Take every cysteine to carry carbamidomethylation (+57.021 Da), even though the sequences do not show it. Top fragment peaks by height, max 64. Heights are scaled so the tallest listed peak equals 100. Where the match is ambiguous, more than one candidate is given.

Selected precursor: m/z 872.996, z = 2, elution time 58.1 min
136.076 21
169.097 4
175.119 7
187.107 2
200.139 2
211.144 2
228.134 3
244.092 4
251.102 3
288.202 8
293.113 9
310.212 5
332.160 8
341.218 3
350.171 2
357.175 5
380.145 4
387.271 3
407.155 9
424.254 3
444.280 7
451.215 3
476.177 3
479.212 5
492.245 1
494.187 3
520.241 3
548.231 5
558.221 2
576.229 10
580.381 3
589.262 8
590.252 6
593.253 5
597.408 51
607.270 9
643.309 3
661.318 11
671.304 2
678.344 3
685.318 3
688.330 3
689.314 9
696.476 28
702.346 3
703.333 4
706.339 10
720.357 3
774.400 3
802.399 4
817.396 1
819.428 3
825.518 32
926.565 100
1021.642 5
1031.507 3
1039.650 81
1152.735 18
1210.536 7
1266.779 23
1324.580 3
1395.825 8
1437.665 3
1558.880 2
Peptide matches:
- VSYENLLTEVPLVIR (99%)
Formula: C80H133N19O24 | Calculated mass: 1743.9771 Da | Share of listed intensity explained: 85% | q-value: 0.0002 | Neutral mass: 1743.977 Da | Order not shown by the fragments: V1-S2, P11-L12
Fragment annotation: immonium Y at 136.076, b(2)-H2O at 169.097, y(1) at 175.119, b(2) at 187.107, internal-NL-CO at 200.139, internal-PL at 211.144, internal-NL at 228.134, internal-EN at 244.092, internal-SY at 251.102, y(2) at 288.202, internal-YE at 293.113, internal-VPL at 310.212, b(3)-H2O at 332.160, internal-NLL at 341.218, b(3) at 350.171, internal-ENL at 357.175, internal-SYE at 380.145, y(3) at 387.271, internal-YEN at 407.155, a(4) at 451.215, b(4) at 479.212, internal-SYEN at 494.187, internal-YENL at 520.241, b(5)-NH3 at 576.229, y(5)-NH3 at 580.381, b(5) at 593.253, y(5) at 597.408, a(6) at 678.344, b(6)-H2O at 688.330, b(6)-NH3 at 689.314, y(6) at 696.476, b(6) at 706.339, b(7)-NH3 at 802.399, b(7) at 819.428, y(7) at 825.518, y(8) at 926.565, y(9)-H2O at 1021.642, b(9)-H2O at 1031.507, y(9) at 1039.650, y(10) at 1152.735, y(11) at 1266.779, y(12) at 1395.825, y(13) at 1558.880

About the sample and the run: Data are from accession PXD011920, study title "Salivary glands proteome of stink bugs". Comparative proteomics of salivary glands from two phytophagous stink bugs, the invasive brown marmorated stink bug and the native southern green stink bug, to characterise salivary proteins potentially involved in plant-insect interactions. Salivary glands were dissected from mature females of each species and analysed by LC-MS/MS. Sample details: material: salivary glands (mature females); extract: soluble protein, trypsin digest. The protease used was trypsin. The data come from Q Exactive Plus.